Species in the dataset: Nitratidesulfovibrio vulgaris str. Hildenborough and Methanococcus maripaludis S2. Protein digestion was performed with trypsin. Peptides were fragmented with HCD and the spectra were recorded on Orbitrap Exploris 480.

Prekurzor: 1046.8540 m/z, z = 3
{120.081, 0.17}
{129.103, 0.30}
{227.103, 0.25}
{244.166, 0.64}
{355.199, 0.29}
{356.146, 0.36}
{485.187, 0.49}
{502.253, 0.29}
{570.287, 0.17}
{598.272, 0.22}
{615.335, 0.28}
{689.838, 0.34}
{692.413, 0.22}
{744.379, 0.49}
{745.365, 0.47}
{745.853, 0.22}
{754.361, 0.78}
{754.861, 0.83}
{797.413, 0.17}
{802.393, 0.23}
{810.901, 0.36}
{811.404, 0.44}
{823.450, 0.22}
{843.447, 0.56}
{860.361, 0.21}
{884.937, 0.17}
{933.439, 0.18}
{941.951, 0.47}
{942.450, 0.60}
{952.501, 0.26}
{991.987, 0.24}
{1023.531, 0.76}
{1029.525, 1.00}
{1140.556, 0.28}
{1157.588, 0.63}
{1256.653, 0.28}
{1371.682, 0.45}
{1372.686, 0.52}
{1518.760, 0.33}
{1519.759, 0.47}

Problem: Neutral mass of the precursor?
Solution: By the relation M = (m/z − 1.00728) × 3, M is 3137.540 Da.

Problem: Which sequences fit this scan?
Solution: EAIKHLMEAPEEELFDVQWVEIEEPK (prob. 0.99)

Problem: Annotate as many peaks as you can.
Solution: Imm-F = 120.08, y1-H2O = 129.10, internal-PE = 227.10, y2 = 244.17, y3-H2O = 355.20, internal-PEE = 356.15, internal-PEEE = 485.19, y4 = 502.25, y9-H2O^2+ = 570.29, internal-PEEEL = 598.27, y5 = 615.34, b12^2+ = 689.84, b6 = 692.41, y6 = 744.38, b13-NH3^2+ = 745.85, b13^2+ = 754.36, b13^2+ isotope = 754.86, b14-NH3^2+ = 802.39, b14^2+ = 810.90, b14^2+ isotope = 811.40, b7 = 823.45, y7 = 843.45, b16-NH3^2+ = 933.44, b16^2+ = 941.95, b16^2+ isotope = 942.45, b8 = 952.50, b9 = 1023.53, y8 = 1029.53, y9-NH3 = 1140.56, y9 = 1157.59, y10 = 1256.65, y11 = 1371.68, y11 isotope = 1372.69, y12 = 1518.76, y12 isotope = 1519.76